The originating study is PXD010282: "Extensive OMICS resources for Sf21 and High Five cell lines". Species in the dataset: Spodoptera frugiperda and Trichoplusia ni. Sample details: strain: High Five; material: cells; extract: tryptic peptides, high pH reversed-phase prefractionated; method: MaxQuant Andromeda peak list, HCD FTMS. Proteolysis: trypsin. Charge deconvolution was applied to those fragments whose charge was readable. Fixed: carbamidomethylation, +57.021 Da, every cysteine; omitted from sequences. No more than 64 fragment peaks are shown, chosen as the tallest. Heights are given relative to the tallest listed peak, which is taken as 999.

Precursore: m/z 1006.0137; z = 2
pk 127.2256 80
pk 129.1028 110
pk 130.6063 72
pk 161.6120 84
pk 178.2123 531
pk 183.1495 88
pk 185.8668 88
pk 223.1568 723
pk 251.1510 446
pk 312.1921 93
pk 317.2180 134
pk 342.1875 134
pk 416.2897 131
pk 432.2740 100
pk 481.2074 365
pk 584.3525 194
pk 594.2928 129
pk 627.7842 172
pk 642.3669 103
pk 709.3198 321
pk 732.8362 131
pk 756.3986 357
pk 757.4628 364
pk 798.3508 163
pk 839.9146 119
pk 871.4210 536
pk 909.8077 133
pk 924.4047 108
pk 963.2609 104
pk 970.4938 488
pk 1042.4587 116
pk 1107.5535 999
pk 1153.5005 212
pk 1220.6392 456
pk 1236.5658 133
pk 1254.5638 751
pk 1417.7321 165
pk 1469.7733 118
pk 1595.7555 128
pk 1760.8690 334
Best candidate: HIDDIDSQTGATPLMVAVK 0.99
Formula: C86H143N23O30S | Calculated monoisotopic mass: 2010.0092 Da | Precursor mass error: +1.8 ppm | Matched intensity: 49% | Cleavages seen: 9 of 18 | Species: Trichoplusia ni | Neutral mass: 2010.013 Da
Peak identities: 1254.56 -> b12, 223.16 -> a2, 251.15 -> b2, 481.21 -> b4, 757.46 -> y7, 1760.87 -> y17, 709.32 -> b6, 1153.50 -> b11, 627.78 -> b12++, 1417.73 -> y14, 342.19 -> internal-PLM, 317.22 -> y3, 1236.57 -> b12-H2O, 416.29 -> y4, 594.29 -> b5, 1595.76 -> b15, 129.10 -> y1-H2O, 924.40 -> b8, 312.19 -> internal-TPL